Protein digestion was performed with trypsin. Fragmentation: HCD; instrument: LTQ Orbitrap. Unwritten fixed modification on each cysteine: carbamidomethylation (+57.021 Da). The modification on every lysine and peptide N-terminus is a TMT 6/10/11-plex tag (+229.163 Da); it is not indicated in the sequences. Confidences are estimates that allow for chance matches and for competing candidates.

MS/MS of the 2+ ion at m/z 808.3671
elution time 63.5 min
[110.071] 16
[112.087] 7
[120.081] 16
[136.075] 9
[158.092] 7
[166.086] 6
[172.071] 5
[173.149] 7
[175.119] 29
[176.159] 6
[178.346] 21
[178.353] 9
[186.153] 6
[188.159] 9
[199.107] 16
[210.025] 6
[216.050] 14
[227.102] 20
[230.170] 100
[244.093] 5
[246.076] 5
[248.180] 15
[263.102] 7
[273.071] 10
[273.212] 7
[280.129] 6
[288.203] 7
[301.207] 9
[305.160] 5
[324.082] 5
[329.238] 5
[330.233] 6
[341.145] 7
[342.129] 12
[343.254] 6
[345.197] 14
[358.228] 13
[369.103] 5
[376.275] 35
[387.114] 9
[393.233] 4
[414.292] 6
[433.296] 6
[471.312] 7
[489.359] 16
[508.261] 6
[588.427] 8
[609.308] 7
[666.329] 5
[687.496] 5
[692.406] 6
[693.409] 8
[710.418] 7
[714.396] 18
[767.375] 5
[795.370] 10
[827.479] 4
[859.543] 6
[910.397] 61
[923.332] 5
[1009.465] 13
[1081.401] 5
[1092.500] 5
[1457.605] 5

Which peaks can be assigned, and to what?
166.086: y1, 280.129: y2, 345.197: b1, 508.261: b2, 609.308: b3, 666.329: b4, 795.370: b5, 910.397: b6, 1009.465: b7, 263.102: y2-NH3, 1092.500: b8-H2O, 767.375: a5, 341.145: PEN internal, 120.081: imm F, 136.075: imm Y, 230.170: cleaved tag

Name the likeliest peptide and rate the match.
{"DYTGEDVTPENF": "99%"}

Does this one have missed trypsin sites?
Zero missed sites.

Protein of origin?
Legumain (Lgmn, O89017, Mus musculus), residues 104 to 115.

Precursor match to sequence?
Calculation gives m/z 808.3699, hence an error of -3.5 ppm.